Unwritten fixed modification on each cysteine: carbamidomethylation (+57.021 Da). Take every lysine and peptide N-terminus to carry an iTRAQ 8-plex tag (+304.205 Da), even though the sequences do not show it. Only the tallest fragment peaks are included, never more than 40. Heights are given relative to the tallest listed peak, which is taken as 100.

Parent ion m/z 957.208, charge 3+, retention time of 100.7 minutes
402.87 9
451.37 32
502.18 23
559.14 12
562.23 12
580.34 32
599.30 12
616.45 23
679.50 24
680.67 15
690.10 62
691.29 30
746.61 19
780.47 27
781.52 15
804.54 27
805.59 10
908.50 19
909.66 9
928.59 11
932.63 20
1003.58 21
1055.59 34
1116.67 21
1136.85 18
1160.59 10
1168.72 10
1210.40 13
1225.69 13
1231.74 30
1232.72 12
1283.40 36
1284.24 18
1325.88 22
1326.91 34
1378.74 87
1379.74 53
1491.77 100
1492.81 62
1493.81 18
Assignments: 451.37 [y1 +K] | 580.34 [y2 +E] | 679.50 [y3 +V] | 780.47 [y4 +T] | 908.50 [y5 +Q] | 1055.59 [y6 +M(+15.99)] | 1168.72 [y7 +L] | 804.54 [b5] | 402.87 [b5(2+)] | 932.63 [b6 +Q] | 1003.58 [b7 +A] | 1116.67 [b8 +L] | 1231.74 [b9 +D] | 616.45 [b9(2+)] | 690.10 [b10(2+) +F] | 1210.40 [b19(2+)] | 1136.85 [b18-H2O(2+)] | 746.61 [y10(2+) or b11(2+)] | 1378.74 [y9 or b10] | 1491.77 [b11 or y10] | 781.52 [y4 13C] | 805.59 [b5 13C] | 909.66 [y5 13C] | 1232.72 [b9 13C]
Peptide call: GDTLLQALDFLPLLM(+15.99)QTVEK
Probability correct: 0.99
Not ruled out: n/a
Molecular formula: C116[13C]14H217N29[15N]2O38S
Explained intensity: 64%
Bond coverage: 13 of 19
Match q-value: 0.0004
Protein: Stalled ribosome sensor GCN1 (Gcn1, F1LRI5)
Location: 456-475
Observed mass: 2868.602 Da
Order not fixed by the main ion series: G1-L5, L11-L13

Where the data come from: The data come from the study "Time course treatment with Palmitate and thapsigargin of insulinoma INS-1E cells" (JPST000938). Material from Rattus rattus was analysed. The sample: material: INS-1E insulinoma cells; strain: INS-1E. The proteins underwent trypsin digestion. Spectra from LTQ Orbitrap Velos, fragmentation method CID. Fragment masses are of low resolution, good to about 0.5 m/z.